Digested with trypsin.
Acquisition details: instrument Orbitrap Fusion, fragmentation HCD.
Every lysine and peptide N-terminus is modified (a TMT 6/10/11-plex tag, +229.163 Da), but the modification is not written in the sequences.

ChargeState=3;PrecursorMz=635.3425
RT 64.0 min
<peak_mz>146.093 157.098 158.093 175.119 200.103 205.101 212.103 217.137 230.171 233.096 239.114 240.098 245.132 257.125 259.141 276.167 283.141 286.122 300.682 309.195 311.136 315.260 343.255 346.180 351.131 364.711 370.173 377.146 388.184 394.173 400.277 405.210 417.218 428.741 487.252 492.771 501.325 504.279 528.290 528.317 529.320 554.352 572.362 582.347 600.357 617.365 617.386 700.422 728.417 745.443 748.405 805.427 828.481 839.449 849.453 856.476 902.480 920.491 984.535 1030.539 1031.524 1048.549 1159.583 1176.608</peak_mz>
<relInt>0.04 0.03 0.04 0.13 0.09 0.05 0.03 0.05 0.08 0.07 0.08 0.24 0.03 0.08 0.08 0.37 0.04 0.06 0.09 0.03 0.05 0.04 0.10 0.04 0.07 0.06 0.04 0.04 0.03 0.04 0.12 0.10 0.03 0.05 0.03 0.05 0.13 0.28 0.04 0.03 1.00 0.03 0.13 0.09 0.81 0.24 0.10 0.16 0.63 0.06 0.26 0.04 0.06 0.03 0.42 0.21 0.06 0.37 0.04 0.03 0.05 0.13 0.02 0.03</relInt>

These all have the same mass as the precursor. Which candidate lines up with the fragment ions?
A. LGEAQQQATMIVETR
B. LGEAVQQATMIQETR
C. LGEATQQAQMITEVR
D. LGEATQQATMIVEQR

Candidate A, LGEAQQQATMIVETR. A count of matched b and y ions gives 17 for A, 7 for B, 8 for C and 5 for D.

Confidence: 0.99
Identified fragments:
mz,ion
529.32,b3
600.36,b4
728.42,b5
849.45,y7
920.49,y8
276.17,y2
504.28,y4
748.41,y6
617.37,y5
856.48,b6
700.42,a5
501.33,a3
572.36,a4
1048.55,y9
175.12,y1
400.28,b2
343.26,b1
405.21,y3
582.35,b4-H2O
200.10,internal AQ
257.13,internal QQ
259.14,y2-NH3
230.17,whole tag
233.10,internal TM
902.48,y8-H2O
828.48,a6
1031.52,y9-NH3
217.14,internal MI-CO
205.10,internal TM-CO
346.18,internal TMI
158.09,y1-NH3
984.54,b7
315.26,a1
487.25,y4-NH3
1176.61,y10
1030.54,y9-H2O
245.13,internal MI
388.18,y3-NH3
417.22,internal ATMI
839.45,b6-NH3
1159.58,y10-NH3